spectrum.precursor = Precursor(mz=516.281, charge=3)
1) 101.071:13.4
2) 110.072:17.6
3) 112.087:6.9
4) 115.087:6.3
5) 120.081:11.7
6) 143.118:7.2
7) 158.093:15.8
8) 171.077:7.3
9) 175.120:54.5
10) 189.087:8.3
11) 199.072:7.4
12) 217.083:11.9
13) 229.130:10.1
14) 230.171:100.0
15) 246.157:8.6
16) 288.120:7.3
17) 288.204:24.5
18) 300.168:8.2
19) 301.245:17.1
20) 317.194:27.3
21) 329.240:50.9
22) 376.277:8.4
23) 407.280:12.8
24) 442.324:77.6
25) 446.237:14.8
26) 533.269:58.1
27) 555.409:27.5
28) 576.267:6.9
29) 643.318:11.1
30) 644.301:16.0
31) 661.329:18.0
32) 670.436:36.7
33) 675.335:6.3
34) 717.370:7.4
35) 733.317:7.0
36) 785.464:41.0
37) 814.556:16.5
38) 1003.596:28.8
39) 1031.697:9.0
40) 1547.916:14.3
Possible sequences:
- (+229.16)-VLLDDTQSEAAR, 99%
Calculated monoisotopic mass: 1545.8201 Da; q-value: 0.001; Source protein: Golgin subfamily B member 1 (GOLGB1, Q14789); Location: 2082-2093
Peak assignments: 230.17 -> whole tag | 442.32 -> b2 | 533.27 -> y5 | 175.12 -> y1 | 329.24 -> b1 | 785.46 -> b5 | 670.44 -> b4 | 555.41 -> b3 | 317.19 -> y3 | 661.33 -> y6 | 301.25 -> a1 | 644.30 -> y6-NH3 | 158.09 -> y1-NH3 | 446.24 -> y4 | 101.07 -> Q immonium | 217.08 -> internal-DT | 643.32 -> y6-H2O | 229.13 -> y2-NH3 | 246.16 -> y2 | 189.09 -> internal-DT-CO | 300.17 -> y3-NH3 | 199.07 -> internal-DT-H2O | 288.12 -> internal-SEA | 112.09 -> R-NH3 immonium

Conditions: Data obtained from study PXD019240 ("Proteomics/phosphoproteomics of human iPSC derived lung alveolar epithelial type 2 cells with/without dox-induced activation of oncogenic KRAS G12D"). Sample origin: Homo sapiens. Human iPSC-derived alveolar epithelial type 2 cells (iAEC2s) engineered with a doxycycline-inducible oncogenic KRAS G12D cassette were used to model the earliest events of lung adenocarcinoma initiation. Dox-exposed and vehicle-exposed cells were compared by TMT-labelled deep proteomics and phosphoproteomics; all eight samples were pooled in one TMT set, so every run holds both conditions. Sample conditions: strain: iPSC line with NKX2-1 GFP and SFTPC tdTomato reporters; material: iPSC-derived alveolar epithelial type 2 cells; genotype: doxycycline-inducible KRAS G12D in AAVS1; extract: whole proteome; tmt mix: doxycycline vs vehicle. Cleavage enzyme: trypsin. Which instrument? Q Exactive HF-X. These are deconvoluted peaks, so an ion of higher charge, the precursor included, can appear at its 1+ m/z.